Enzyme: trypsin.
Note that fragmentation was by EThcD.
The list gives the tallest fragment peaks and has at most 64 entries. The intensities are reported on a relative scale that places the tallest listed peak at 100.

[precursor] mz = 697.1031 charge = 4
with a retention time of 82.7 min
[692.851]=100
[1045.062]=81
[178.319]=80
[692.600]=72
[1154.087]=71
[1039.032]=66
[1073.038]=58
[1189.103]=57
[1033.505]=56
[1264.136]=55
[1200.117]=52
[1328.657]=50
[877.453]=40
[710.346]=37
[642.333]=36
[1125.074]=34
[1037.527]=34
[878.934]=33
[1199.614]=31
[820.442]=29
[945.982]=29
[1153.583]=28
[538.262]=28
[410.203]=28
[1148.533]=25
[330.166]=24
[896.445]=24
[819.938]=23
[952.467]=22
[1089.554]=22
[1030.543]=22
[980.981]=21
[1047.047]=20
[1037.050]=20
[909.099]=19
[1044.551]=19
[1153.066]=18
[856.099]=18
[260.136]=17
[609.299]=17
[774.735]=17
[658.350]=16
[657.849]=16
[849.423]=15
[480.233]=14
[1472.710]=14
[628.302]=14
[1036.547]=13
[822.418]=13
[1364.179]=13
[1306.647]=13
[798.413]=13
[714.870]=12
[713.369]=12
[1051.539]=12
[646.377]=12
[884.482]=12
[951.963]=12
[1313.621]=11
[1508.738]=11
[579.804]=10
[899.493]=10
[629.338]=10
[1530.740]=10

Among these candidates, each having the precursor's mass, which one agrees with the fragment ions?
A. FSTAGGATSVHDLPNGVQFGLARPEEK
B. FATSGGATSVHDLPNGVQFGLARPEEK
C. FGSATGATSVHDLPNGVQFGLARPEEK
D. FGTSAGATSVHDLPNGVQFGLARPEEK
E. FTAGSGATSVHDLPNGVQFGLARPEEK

Which one? D, FGTSAGATSVHDLPNGVQFGLARPEEK. b, y, c and z ions matched in the spectrum: 34 for A, 34 for B, 34 for C, 37 for D and 35 for E.

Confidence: 99%
Peak annotations:
260.136  z2
410.203  c4
480.233  c5-H
538.262  c6
579.804  z10^2
609.299  c7
629.338  z11^2
642.333  z5
657.849  z12^2
658.350  y5
692.600  p-H2O^4
692.851  p-NH3^4
710.346  c8
713.369  z6
714.870  z13^2
774.735  y22^3
798.413  y23^3
819.938  z15^2
820.442  z15^2 iso1
877.453  z16^2
878.934  c18^2
884.482  z8+H
896.445  c10
899.493  y8
945.982  z17^2
952.467  c19^2
980.981  c20^2
1030.543  z9
1033.505  c11
1037.527  c21^2
1039.032  z19^2
1047.047  y19^2
1073.038  c22^2
1089.554  z20^2
1125.074  z21^2
1148.533  c12
1153.583  z22^2
1154.087  z22^2 iso1
1189.103  z23^2
1199.614  c24^2
1200.117  c24^2 iso1
1264.136  c25^2
1328.657  c26^2
1472.710  c15